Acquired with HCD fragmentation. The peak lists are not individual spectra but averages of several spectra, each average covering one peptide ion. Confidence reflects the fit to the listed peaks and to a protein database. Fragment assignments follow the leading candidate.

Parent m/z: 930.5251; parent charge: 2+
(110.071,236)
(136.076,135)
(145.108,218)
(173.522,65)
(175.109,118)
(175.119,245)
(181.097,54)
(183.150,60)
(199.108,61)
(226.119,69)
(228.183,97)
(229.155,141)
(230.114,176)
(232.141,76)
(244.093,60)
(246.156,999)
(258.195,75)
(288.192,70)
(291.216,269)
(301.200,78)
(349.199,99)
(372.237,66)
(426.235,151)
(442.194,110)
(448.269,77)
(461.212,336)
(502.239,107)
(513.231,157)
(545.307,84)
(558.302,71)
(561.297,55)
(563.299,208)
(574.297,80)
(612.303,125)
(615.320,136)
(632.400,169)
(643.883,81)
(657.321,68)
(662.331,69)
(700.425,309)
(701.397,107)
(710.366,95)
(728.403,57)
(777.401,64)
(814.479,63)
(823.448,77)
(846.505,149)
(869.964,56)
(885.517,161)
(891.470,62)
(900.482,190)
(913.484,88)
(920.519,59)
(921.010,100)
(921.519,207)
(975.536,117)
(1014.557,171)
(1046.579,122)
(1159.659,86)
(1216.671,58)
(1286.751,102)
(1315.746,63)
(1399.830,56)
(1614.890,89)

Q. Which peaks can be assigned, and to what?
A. 175.119 [y1 +R]; 246.156 [y2 +A]; 545.307 [y5 +ALD]; 701.397 [y7 +GV]; 814.479 [y8 +L]; 885.517 [y9 +A]; 1014.557 [y10 +E]; 1286.751 [y11 +K[+144.1021]]; 643.883 [y11²⁺]; 1399.830 [y12 +I]; 700.425 [y12²⁺]; 232.141 [b1 +[+144.1021]-S]; 461.212 [b3 +ND]; 574.297 [b4 +I]; 975.536 [b6 +K[+144.1021]E]; 1046.579 [b7 +A]; 1159.659 [b8 +L]; 1216.671 [b9 +G]; 1315.746 [b10 +V]; 1614.890 [b13 +ALD]; 921.519 [prec-H2O²⁺]; 145.108 [tag ion]

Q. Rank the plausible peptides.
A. [+144.1021]-SNDIK[+144.1021]EALGVALDAR (99%)

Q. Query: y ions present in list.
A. y1, y2, y5, y7, y8, y9, y10, y11 and y12.

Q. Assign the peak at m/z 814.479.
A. m/z 814.479 corresponds to y8, i.e. the last 8 residues (LGVALDAR), charge 1+.

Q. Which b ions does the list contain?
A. b1, b3, b4, b6, b7, b8, b9, b10 and b13.